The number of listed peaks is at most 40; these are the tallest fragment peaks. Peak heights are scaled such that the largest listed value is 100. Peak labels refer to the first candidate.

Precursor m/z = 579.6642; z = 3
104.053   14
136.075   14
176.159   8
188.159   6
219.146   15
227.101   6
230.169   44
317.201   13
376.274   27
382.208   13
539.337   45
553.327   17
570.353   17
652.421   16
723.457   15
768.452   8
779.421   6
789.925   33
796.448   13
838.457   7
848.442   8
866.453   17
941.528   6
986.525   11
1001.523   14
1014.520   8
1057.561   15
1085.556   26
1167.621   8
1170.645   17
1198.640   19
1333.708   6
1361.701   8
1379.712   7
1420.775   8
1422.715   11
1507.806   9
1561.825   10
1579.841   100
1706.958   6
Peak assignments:
mz,ion
376.27,y1
539.34,y2
652.42,y3
723.46,y4
941.53,y6
1167.62,y8
1420.78,y10
317.20,b1
570.35,b3
796.45,b5
1014.52,b7
1085.56,b8
1198.64,b9
1361.70,b10
553.33,b3-NH3
779.42,b5-NH3
866.45,b6-NH3
768.45,a5
986.53,a7
1057.56,a8
1170.65,a9
1333.71,a10
227.10,internal-PE
104.05,imm M
136.08,imm Y
230.17,intact tag
Proposed sequence: (+229.16)-SPRPESMAIYK(+229.16)
Est. probability: 99%
Modified residues: a TMT 6/10/11-plex tag on the N-terminus and a TMT 6/10/11-plex tag on K11
Calculated mass: 1735.9697 Da
Explained intensity: 62%
Bonds covered: 7 of 10
Protein match: Laminin subunit gamma-1 (NEMVEDRAFT_v1g119462, A7SIF3)
Order taken from the database: P2-R3, P4-E5, S6-M7

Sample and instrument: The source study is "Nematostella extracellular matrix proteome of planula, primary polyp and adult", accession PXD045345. Organism of origin: Nematostella vectensis. Sample details: material: decellularized mesoglea (extracellular matrix). Digestion protease: trypsin. Analysis was carried out on Q Exactive.